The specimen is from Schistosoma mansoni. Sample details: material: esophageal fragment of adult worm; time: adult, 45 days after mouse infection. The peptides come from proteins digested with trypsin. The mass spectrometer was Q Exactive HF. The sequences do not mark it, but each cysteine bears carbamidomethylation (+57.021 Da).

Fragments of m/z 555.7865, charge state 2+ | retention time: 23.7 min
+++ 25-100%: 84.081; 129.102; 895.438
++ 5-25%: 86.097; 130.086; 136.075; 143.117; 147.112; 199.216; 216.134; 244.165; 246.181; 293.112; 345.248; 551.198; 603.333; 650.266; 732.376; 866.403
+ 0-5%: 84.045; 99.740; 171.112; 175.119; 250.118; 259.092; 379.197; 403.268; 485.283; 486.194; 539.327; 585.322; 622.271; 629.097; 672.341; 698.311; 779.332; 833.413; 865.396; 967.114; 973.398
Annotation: 147.112 (y1) | 246.181 (y2) | 345.248 (y3) | 603.333 (y5) | 732.376 (y6) | 895.438 (y7) | 216.134 (b2) | 379.197 (b3) | 865.396 (b7) | 129.102 (y1-H2O) | 130.086 (y1-NH3) | 585.322 (y5-H2O) | 259.092 (EE internal) | 293.112 (YE internal) | 551.198 (YEEE internal) | 84.045 (imm(E-H2O)) | 84.081 (imm(K-NH3)) | 136.075 (imm(Y))
Best candidate: SKYEEEVVK (0.99)
Modified residues: none
Calculated monoisotopic mass: 1109.5605 Da
Precursor error: -1.8 ppm
Explained intensity: 77%
Observed mass: 1109.558 Da
Residues whose order the peaks leave open: S1-K2